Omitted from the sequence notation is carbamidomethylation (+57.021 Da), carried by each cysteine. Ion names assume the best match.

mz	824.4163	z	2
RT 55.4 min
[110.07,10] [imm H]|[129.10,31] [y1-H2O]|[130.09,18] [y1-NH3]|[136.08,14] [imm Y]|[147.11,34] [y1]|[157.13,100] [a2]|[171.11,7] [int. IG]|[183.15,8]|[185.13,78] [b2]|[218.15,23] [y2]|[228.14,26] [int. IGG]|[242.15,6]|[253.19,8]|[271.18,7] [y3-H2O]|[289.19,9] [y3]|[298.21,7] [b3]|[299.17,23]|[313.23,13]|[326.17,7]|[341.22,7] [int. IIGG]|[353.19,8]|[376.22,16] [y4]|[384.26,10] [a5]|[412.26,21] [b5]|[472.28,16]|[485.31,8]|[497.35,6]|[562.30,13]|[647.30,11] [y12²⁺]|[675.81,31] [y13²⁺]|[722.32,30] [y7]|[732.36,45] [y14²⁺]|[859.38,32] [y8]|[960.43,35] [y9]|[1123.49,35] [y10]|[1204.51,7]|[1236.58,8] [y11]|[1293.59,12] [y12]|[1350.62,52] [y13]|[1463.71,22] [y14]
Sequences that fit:
* AIIGGLYTHCGESAAK (confident, 99%)
Mass error: +5.7 ppm
Explained intensity: 86%
From protein: Mitochondrial 54S ribosomal protein YmL3 (MRPL3, Q5A798)
Residues: 263-278
Precursor neutral mass: 1646.818 Da

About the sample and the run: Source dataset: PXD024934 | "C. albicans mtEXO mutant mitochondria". Sample: Candida albicans. The sample: material: isolated mitochondria; extract: FASP trypsin digest. Proteolysis was carried out with trypsin. Mass spectrometer: LTQ Orbitrap Elite. Fragmentation method: HCD.